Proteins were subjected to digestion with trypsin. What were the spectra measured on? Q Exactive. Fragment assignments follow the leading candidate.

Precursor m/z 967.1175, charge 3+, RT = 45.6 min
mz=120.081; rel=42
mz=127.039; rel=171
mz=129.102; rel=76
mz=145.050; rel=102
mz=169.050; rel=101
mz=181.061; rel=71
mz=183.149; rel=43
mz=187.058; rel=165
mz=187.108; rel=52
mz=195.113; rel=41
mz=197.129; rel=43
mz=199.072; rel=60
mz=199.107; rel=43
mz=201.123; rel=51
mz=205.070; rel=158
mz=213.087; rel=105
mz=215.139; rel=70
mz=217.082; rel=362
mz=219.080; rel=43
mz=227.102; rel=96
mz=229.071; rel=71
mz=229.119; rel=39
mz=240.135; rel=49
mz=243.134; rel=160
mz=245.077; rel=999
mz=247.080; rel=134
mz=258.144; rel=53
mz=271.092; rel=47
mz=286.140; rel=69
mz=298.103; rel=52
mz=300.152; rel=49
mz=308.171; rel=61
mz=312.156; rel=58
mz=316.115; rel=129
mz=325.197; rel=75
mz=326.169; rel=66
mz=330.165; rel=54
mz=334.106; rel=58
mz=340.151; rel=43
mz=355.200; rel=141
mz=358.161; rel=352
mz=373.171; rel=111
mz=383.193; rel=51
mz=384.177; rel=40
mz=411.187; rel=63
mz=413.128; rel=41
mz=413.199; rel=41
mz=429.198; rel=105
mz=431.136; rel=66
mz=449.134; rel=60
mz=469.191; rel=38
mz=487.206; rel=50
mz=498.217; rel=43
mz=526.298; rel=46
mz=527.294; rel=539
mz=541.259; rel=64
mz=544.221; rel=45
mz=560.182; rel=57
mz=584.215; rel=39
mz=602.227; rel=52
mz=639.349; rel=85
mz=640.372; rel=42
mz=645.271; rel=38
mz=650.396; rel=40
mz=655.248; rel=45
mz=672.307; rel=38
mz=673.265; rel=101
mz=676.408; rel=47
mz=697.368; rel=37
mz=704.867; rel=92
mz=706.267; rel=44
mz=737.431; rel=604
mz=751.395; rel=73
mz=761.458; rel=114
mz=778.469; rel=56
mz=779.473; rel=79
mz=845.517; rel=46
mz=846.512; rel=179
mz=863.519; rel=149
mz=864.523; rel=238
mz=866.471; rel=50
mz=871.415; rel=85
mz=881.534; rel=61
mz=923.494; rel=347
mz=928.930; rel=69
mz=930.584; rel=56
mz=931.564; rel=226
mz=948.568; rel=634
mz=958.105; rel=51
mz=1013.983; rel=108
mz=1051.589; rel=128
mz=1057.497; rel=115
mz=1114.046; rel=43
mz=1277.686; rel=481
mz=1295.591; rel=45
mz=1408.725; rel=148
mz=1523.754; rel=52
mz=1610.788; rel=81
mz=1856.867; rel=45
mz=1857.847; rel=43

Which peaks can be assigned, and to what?
y5 527.294 | y6 +I 640.372 | y7 +P 737.431 | y8 +E 866.471 | y9 +G 923.494 | y10 +K 1051.589 | y10 2+ 526.298 | y12 +PE 1277.686 | y12 2+ 639.349 | y13 +M 1408.725 | y13 2+ 704.867 | y14 +D 1523.754 | y15 +S 1610.788 | y16 2+ +M 871.415 | y17 +D 1856.867 | y17 2+ 928.930 | y19 2+ +GI 1013.983 | y20 2+ +S 1057.497 | y21 2+ +L 1114.046 | b2 +DE 245.077 | b3 +I 358.161 | b4 +E 487.206 | b5 +D 602.227 | b6 +A 673.265 | b3-H2O 340.151 | b4-H2O 469.191 | b5-H2O 584.215 | a2 217.082 | a3 330.165 | a6 645.271 | int(PE-CO) 199.107 | int(LS) 201.123 | int(EI-CO) 215.139 | int(MS) 219.080 | int(PE) 227.102 | int(ID) 229.119 | int(EK-H2O) 240.135 | int(EI) 243.134 | int(EK) 258.144 | int(GID) 286.140 | int(EDA-H2O) 298.103 | int(EDA) 316.115 | int(PAR) 325.197 | int(DMS) 334.106 | int(PEK) 355.200 | int(SGID) 373.171 | int(IEDA) 429.198 | int(DMSD) 449.134 | int(PEKGE) 541.259

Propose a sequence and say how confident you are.
DEIEDALSGIDMSDMPEKGEPIPARPS
Confidence in the match: secure, 99%

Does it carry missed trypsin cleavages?
1 (after K18).